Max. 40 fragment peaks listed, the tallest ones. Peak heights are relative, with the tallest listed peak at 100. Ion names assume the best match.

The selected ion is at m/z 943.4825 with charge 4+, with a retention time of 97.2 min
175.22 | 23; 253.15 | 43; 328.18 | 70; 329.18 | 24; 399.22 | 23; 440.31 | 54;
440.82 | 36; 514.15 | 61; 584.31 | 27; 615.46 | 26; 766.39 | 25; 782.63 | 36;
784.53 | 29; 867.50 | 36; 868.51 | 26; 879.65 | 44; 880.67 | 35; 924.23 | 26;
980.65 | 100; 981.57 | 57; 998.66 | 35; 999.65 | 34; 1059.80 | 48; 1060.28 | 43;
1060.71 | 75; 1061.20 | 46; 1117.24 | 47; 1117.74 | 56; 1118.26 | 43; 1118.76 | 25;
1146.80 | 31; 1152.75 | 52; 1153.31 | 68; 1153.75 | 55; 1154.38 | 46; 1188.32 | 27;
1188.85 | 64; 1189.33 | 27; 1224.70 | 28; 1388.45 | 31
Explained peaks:
- y(1) +R, 175.22
- y(6), 782.63
- y(7) +P, 879.65
- y(10) +PGL, 1146.80
- y(18)(2+), 1059.80
- y(19)(2+) +D, 1117.24
- y(20)(2+) +A, 1152.75
- y(21)(2+) +A, 1188.32
- b(2) +DH, 253.15
- b(5) +PYA, 584.31
- b(7) +SL, 784.53
- b(9) +TL, 998.66
- b(7)-18, 766.39
- b(8)-18, 867.50
- b(9)-18, 980.65
- b(8)-18+i, 868.51
- b(9)-18+i, 981.57
Peptide call: DHPYASLTLPDDAAADC(cam)LFLRPGQPGLPPFLLHR [high]
Mods: carbamidomethylation on C17 | Chemical formula: C172H260N46O48S | Calculated mass: 3769.9039 Da | Precursor mass error: -0.8 ppm | Intensity explained: 41% | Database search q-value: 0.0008 | Observed mass: 3769.901 Da | Termini: one end was not made by the enzyme | Stretches of unproven order: D1-H2, P3-A5, S6-L7, T8-L9, P10-A13, C17-Q24, P25-L27, P29-H33

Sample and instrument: Proteolytic enzyme: trypsin. The spectra were recorded with HCD fragmentation. Low-resolution MS/MS; allow 0.5 m/z on fragment masses.